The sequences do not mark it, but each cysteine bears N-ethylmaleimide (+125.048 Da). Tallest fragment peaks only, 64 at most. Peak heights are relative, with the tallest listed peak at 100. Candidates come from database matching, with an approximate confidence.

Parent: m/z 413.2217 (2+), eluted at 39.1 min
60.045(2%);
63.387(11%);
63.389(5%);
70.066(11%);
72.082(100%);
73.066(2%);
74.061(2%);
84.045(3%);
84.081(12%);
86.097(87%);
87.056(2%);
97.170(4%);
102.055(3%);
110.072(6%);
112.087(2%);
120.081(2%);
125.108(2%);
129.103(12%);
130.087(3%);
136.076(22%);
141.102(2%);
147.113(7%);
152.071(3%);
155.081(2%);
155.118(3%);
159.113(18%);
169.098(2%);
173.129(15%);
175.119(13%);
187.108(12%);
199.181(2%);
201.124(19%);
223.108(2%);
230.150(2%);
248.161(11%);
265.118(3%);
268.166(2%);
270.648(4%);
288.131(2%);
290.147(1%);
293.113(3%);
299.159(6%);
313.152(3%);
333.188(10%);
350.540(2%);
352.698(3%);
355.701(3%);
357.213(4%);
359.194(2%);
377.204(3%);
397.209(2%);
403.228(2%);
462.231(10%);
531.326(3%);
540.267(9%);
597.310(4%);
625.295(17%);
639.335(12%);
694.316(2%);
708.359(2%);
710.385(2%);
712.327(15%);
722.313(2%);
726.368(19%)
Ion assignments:
72.082	imm V
136.076	imm Y
726.368	y6
159.113	a2
187.108	b2
129.103	y1-H2O
84.081	imm K-NH3
639.335	y5
248.161	y2
540.267	y4
147.113	y1
130.087	y1-NH3
265.118	YE-CO internal
84.045	imm E-H2O
102.055	imm E
377.204	y3
293.113	YE internal
359.194	y3-H2O
268.166	b3-H2O
74.061	imm T
169.098	b2-H2O
230.150	y2-H2O
60.045	imm S
708.359	y6-H2O
Candidates, best first: {"VSVYETK": "99%"}
PTMs: none
Calculated mass: 824.4280 Da
Explained intensity: 47%
Observed mass: 824.429 Da

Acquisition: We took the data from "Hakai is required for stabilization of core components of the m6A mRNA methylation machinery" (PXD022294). The sample comes from Drosophila melanogaster. Sample conditions: strain: S2R+; material: cells; genotype: control knockdown (lacZ dsRNA). Proteolysis was carried out with trypsin. The spectra come from Q Exactive Plus, and fragmentation was by HCD.